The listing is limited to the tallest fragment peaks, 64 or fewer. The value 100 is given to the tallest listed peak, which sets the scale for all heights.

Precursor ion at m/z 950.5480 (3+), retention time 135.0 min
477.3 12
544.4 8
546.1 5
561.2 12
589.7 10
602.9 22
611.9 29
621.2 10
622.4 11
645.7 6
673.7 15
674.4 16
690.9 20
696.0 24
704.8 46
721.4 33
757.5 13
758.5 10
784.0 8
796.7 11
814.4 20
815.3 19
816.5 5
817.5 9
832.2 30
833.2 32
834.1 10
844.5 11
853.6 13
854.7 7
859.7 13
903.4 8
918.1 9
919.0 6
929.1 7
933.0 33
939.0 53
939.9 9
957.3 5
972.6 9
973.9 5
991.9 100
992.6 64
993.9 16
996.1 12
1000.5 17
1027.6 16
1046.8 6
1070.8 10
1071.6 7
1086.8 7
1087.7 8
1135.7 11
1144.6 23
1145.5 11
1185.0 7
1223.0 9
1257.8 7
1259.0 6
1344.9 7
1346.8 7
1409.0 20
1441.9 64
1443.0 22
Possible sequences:
1. [TMT6plex]-K[TMT6plex]GIPVPATWPSLGDITVDQAVAR | 99%
Modified residues: a TMT 6/10/11-plex tag on the N-terminus and a TMT 6/10/11-plex tag on K1 | Chemical formula: C124[13C]8H215N31[15N]2O36 | Calculated monoisotopic mass: 2848.6217 Da | Backbone bonds with an ion: 11 of 22 | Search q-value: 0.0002 | Observed mass: 2848.622 Da
Labelled peaks: y5 (544.4), b9 2+ (704.8), y14 2+ (721.4), b3 (757.5), y15 2+ (814.4), b12 2+ (853.6), y8 (859.7), y9 (972.6), b15 2+ (996.1), b16 2+ (1046.8), y10 (1087.7), y11 (1144.6), y11 M+1 (1145.5), b8 (1223.0), y12 (1257.8), y13 (1344.9), b9 (1409.0), y14 (1441.9), y14 M+1 (1443.0)

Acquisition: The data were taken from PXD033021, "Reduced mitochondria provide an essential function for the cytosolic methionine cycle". Origin (species): Paratrimastix pyriformis. Experimental condition: material: cells; tmt channels: differential centrifugation subcellular fractions (LOPIT). The proteins underwent trypsin digestion. The instrument in this experiment was Orbitrap Fusion; ions were fragmented by CID. Low-resolution MS/MS; allow 0.5 m/z on fragment masses.